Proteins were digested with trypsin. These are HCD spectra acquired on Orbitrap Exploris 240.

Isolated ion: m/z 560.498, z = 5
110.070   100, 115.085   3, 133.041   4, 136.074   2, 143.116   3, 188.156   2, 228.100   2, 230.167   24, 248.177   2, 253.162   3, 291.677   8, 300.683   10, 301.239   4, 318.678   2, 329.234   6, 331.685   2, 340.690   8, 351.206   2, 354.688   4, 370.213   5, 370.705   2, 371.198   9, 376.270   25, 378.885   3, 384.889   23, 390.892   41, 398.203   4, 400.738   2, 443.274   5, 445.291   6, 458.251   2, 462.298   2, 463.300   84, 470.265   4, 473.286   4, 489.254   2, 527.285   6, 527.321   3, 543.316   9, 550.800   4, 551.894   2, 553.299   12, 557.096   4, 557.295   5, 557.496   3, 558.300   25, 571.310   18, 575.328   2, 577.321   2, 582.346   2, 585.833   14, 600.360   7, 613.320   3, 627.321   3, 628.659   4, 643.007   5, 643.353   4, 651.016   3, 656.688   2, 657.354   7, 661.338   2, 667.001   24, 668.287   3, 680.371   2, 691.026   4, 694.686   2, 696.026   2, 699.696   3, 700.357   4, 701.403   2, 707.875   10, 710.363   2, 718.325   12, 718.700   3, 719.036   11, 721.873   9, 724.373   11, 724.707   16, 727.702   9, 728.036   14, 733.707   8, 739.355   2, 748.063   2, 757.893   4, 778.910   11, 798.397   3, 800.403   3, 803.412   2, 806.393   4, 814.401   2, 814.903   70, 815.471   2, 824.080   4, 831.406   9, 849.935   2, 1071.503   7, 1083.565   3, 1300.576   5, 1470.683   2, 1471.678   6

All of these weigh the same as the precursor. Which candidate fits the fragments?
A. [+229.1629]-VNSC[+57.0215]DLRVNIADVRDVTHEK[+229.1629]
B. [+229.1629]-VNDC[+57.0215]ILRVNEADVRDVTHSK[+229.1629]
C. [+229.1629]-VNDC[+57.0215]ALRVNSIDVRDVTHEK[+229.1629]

The answer is [+229.1629]-VNDC[+57.0215]ILRVNEADVRDVTHSK[+229.1629], option B.

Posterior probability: 99%
Ion assignments:
* 110.070 = H immonium
* 133.041 = C(cam) immonium
* 230.167 = whole tag
* 291.677 = y3-18^2
* 300.683 = y3^2
* 301.239 = a1
* 329.234 = b1
* 351.206 = y4^2
* 370.213 = int. RVN
* 371.198 = int. DVR
* 376.270 = y1
* 390.892 = y8^3
* 400.738 = y5^2
* 443.274 = b2
* 445.291 = y2-18
* 458.251 = y6^2
* 463.300 = y2
* 470.265 = int. VRDV
* 550.800 = b7^2
* 557.096 = parent-17^5
* 557.295 = parent-17^5+i
* 557.496 = parent-17^5+2i
* 558.300 = b3
* 577.321 = y8-17^2
* 582.346 = y3-18
* 585.833 = y8^2
* 600.360 = y3
* 628.659 = b14^3
* 643.353 = y9^2
* 656.688 = y15^3
* 657.354 = b9^2
* 667.001 = b15^3
* 701.403 = y4
* 718.325 = b4
* 721.873 = b10^2
* 733.707 = b17^3
* 800.403 = y12^2
* 803.412 = a5
* 806.393 = b12-17^2
* 814.903 = b12^2
* 824.080 = y19^3
* 831.406 = b5
* 849.935 = y13^2
* 1083.565 = b7-17